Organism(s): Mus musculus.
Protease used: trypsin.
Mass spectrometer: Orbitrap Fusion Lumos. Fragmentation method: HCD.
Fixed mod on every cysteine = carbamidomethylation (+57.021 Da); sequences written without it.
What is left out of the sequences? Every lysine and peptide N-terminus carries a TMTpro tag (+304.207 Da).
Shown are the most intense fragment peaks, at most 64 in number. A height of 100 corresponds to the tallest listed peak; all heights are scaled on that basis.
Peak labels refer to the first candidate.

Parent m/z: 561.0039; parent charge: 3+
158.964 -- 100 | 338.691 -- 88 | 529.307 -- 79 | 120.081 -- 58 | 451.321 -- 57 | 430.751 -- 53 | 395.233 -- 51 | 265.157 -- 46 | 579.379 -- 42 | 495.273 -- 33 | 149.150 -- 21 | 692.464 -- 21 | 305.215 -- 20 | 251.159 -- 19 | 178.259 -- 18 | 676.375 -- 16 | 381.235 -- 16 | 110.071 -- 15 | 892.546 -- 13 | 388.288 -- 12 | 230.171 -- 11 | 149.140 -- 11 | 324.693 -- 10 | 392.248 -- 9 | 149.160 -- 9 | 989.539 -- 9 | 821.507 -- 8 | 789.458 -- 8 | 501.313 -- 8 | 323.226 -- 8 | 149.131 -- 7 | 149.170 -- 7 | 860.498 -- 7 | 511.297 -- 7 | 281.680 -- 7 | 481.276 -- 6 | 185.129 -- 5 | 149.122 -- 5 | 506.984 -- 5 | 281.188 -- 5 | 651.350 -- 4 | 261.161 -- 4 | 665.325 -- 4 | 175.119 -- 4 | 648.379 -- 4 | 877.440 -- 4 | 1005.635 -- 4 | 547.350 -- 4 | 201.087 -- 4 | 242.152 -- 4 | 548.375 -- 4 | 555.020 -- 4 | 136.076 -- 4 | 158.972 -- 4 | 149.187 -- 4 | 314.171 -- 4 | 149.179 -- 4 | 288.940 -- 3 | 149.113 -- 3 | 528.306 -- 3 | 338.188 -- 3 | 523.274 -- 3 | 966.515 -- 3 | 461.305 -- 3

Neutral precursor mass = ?
A neutral mass of 1679.990 Da follows from (m/z − 1.00728) × 3.

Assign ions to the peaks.
110.07 immonium H, 120.08 immonium F, 185.13 internal LA, 201.09 internal AE, 242.15 internal IQ, 261.16 internal FL, 265.16 b2(2+), 281.68 y2-17(2+), 305.22 whole tag, 314.17 internal LAE, 338.69 b3(2+), 392.25 b1, 395.23 b4(2+), 430.75 b5(2+), 451.32 y1, 495.27 b6(2+), 501.31 a2, 511.30 b2-18, 529.31 b2, 579.38 y2, 648.38 a3, 676.38 b3, 692.46 y3, 789.46 b4, 821.51 y4, 860.50 b5, 892.55 y5, 989.54 b6, 1005.64 y6

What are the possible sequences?
SHFLAEIQK (99%)

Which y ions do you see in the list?
y1, y2, y3, y4, y5 and y6.

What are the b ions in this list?
b1, b2, b3, b4, b5 and b6.